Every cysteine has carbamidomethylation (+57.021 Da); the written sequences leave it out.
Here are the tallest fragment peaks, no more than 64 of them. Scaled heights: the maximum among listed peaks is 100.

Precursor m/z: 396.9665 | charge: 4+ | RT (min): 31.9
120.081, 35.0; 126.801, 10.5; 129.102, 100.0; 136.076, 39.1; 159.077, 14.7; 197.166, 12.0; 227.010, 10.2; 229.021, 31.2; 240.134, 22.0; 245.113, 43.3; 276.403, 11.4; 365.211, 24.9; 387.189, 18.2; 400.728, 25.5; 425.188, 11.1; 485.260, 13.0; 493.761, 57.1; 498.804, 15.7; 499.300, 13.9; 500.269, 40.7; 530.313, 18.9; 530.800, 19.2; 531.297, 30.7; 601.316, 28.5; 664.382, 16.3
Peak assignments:
245.113	y2 +PE
601.316	y5 +VEK
365.211	y6 2+ +K
400.728	y7 2+ +A
493.761	y9 2+ +AD
387.189	b3 +KEE
500.269	b4 +L
240.134	b2-H2O
Interpretation: KEELVADAKVEKPE (prob. 99%)
Modified residues: none | Chemical formula: C69H117N17O25 | Intensity explained: 39% | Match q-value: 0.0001 | Source protein: Neurofilament medium polypeptide (NEFM, P07197) | Precursor neutral mass: 1583.837 Da | Residues the ladder does not order: K1-E3, A6-D7, V10-K12, P13-E14

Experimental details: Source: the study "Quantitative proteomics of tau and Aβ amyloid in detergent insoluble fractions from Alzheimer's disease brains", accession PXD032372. Sample species: Homo sapiens. Sarkosyl-insoluble pellets from frontal cortex of Alzheimer's disease brains were analysed by quantitative proteomics to measure amyloid-beta and tau peptides and their modifications. All runs are from AD brains; there is no control group. Experimental condition: material: frontal cortex; clinical group: Alzheimer's disease. Digestion enzyme: Lys-N. Fragmentation by HCD; spectra measured on Orbitrap Eclipse.